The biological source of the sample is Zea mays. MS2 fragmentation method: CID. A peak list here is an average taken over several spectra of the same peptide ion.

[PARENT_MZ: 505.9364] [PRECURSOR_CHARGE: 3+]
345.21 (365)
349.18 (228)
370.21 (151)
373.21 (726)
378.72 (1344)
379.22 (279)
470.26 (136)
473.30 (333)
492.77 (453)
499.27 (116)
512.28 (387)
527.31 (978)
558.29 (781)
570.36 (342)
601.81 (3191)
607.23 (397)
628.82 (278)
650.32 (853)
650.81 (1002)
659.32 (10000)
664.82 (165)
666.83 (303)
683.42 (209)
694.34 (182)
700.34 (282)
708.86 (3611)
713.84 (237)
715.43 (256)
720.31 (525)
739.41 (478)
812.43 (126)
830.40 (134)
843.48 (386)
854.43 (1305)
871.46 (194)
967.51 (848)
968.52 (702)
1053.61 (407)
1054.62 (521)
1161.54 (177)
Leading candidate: VVDSMIDNLRPTR
ID confidence: 99%
Mods: none
Share of listed intensity explained: 80%
Bond coverage: 8 of 12
Order taken from the database: N8-R10, P11-R13
Ions assigned: y11^2 659.32, y12^2 708.86, y10^2 601.81, y6^2 378.72, y7-17 854.43, y11-17^2 650.81, y11-18^2 650.32, y8-17 967.51, y9^2 558.29, y3 373.21, y8-17 isotope 968.52, y6-17 739.41, y8^2 492.77, y4-17 512.28, y12-17^2 700.34, y6^2 isotope 379.22, y7 871.46, y6-17^2 370.21